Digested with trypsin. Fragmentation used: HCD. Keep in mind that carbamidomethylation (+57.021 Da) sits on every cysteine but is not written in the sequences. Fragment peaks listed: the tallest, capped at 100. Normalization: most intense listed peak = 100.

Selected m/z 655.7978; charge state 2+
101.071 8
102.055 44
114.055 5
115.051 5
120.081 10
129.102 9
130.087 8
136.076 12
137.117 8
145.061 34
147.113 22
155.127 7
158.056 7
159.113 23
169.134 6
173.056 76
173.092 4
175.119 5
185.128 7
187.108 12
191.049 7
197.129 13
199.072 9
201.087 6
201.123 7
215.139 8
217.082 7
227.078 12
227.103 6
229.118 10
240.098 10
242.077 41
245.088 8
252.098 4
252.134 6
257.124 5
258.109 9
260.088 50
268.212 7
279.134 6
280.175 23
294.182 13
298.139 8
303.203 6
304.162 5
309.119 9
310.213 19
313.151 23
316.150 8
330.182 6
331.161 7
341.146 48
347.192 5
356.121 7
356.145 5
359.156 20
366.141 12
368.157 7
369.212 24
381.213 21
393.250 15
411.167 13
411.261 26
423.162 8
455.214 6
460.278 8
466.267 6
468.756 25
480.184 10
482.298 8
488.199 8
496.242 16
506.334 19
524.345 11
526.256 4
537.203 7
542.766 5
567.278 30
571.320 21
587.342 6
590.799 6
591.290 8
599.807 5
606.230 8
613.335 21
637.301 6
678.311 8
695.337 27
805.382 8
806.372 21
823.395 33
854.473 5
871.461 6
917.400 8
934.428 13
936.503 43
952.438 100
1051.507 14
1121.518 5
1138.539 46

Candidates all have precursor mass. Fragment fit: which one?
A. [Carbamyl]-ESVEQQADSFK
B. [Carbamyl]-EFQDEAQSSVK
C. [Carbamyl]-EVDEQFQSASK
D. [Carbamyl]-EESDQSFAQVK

[Carbamyl]-ESVEQQADSFK, option A. Ion types: b and y; matched: 15 for A, 4 for B, 3 for C and 3 for D.

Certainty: confident, 99%
Ion assignments:
ion	m/z
y(1)	147.113
y(2)	294.182
y(3)	381.213
y(4)	496.242
y(5)	567.278
y(6)	695.337
y(7)	823.395
y(8)	952.438
y(9)	1051.507
y(9)++	526.256
y(10)	1138.539
b(1)	173.056
b(2)	260.088
b(3)	359.156
b(4)	488.199
y(1)-H2O	129.102
y(1)-NH3	130.087
y(6)-NH3	678.311
y(7)-H2O	805.382
y(7)-NH3	806.372
y(8)-H2O	934.428
y(10)-NH3	1121.518
b(2)-H2O	242.077
b(3)-H2O	341.146
a(1)	145.061
a(3)	331.161
SV-CO internal	159.113
SV internal	187.108
VE-CO internal	201.123
VE internal	229.118
EQ-H2O internal	240.098
QQ internal	257.124
EQ internal	258.109
SVE-H2O internal	298.139
SVE internal	316.150
immonium Q	101.071
immonium E	102.055
immonium F	120.081